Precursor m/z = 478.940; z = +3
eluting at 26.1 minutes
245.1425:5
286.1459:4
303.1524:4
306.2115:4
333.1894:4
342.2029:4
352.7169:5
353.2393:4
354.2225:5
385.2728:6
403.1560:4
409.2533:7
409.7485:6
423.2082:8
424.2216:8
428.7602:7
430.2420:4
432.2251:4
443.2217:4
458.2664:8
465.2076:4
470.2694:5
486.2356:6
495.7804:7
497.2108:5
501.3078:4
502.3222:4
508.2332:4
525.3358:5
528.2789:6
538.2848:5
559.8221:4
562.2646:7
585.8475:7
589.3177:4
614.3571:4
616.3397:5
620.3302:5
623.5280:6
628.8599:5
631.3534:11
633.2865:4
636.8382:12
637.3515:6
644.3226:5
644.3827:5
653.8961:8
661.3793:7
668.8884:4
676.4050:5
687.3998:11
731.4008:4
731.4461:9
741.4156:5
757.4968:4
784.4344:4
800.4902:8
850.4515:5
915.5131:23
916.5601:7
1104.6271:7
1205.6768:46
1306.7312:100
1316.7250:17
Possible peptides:
1) KTSSVDLYRPLR	fairly confident, 90%
Mods: none; Chemical formula: C63H107N19O19; Intensity explained: 41%; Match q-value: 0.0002; Organism: Arabidopsis thaliana; Observed mass: 1433.798 Da; Order not shown by the fragments: S4-D6, Y8-R12
Peak labels:
245.1425:5 [n/a]
286.1459:4 [n/a]
303.1524:4 [n/a]
306.2115:4 [n/a]
333.1894:4 [n/a]
342.2029:4 [n/a]
352.7169:5 [y5 2+]
353.2393:4 [n/a]
354.2225:5 [n/a]
385.2728:6 [n/a]
403.1560:4 [n/a]
409.2533:7 [y6 2+]
409.7485:6 [n/a]
423.2082:8 [n/a]
424.2216:8 [n/a]
428.7602:7 [n/a]
430.2420:4 [n/a]
432.2251:4 [n/a]
443.2217:4 [n/a]
458.2664:8 [y7-NH3 2+]
465.2076:4 [n/a]
470.2694:5 [n/a]
486.2356:6 [n/a]
495.7804:7 [n/a]
497.2108:5 [n/a]
501.3078:4 [n/a]
502.3222:4 [n/a]
508.2332:4 [n/a]
525.3358:5 [n/a]
528.2789:6 [n/a]
538.2848:5 [n/a]
559.8221:4 [y9 2+]
562.2646:7 [n/a]
585.8475:7 [n/a]
589.3177:4 [n/a]
614.3571:4 [n/a]
616.3397:5 [n/a]
620.3302:5 [n/a]
623.5280:6 [n/a]
628.8599:5 [n/a]
631.3534:11 [n/a]
633.2865:4 [n/a]
636.8382:12 [n/a]
637.3515:6 [n/a]
644.3226:5 [n/a]
644.3827:5 [n/a]
653.8961:8 [n/a]
661.3793:7 [n/a]
668.8884:4 [n/a]
676.4050:5 [n/a]
687.3998:11 [y5-NH3]
731.4008:4 [b7]
731.4461:9 [n/a]
741.4156:5 [n/a]
757.4968:4 [n/a]
784.4344:4 [n/a]
800.4902:8 [y6-NH3]
850.4515:5 [n/a]
915.5131:23 [y7-NH3]
916.5601:7 [n/a]
1104.6271:7 [n/a]
1205.6768:46 [y10]
1306.7312:100 [y11]
1316.7250:17 [n/a]

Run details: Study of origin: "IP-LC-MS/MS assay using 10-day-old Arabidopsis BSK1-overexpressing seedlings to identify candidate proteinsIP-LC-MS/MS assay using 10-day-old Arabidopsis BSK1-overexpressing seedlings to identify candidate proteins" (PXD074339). Sampled organism(s): Arabidopsis thaliana. Sample details: material: seedlings; time: 10 days; extract: anti-GFP immunoprecipitation. The sample was digested using trypsin. Precursors were fragmented using CID; instrument: timsTOF Pro.